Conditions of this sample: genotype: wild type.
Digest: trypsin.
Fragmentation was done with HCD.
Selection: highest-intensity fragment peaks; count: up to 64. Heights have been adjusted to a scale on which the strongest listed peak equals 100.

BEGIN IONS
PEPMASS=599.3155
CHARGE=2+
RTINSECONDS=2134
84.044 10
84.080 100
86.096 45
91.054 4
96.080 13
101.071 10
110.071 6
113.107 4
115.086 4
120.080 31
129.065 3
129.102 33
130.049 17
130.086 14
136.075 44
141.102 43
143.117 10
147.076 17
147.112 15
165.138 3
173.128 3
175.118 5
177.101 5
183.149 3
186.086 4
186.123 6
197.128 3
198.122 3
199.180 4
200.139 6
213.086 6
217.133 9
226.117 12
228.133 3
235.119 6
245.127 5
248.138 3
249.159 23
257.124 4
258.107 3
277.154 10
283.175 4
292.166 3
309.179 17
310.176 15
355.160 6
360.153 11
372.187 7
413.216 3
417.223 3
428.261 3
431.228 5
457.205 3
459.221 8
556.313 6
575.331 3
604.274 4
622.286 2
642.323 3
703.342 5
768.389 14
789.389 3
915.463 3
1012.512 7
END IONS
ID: [Carbamidomethyl]-KPFPDFVYK - 80% / K[Carbamidomethyl]PFPDFVYK - 10%
Too few site-determining ions to place the modification firmly.
Measured neutral mass: 1196.616 Da
Fragment annotation (best match):
- 84.080: K-NH3 immonium
- 120.080: F immonium
- 129.102: y1-H2O
- 130.086: y1-NH3
- 136.075: Y immonium
- 147.112: y1
- 186.123: b1
- 283.175: b2
- 292.166: y2-H2O
- 310.176: y2
- 360.153: internal FPD
- 413.216: b3-NH3
- 457.205: internal PFPD
- 459.221: internal PDFV
- 556.313: y4
- 604.274: internal PFPDF
- 622.286: internal PDFVY
- 642.323: b5
- 703.342: internal PFPDFV
- 768.389: y6
- 789.389: b6
- 915.463: y7
- 1012.512: y8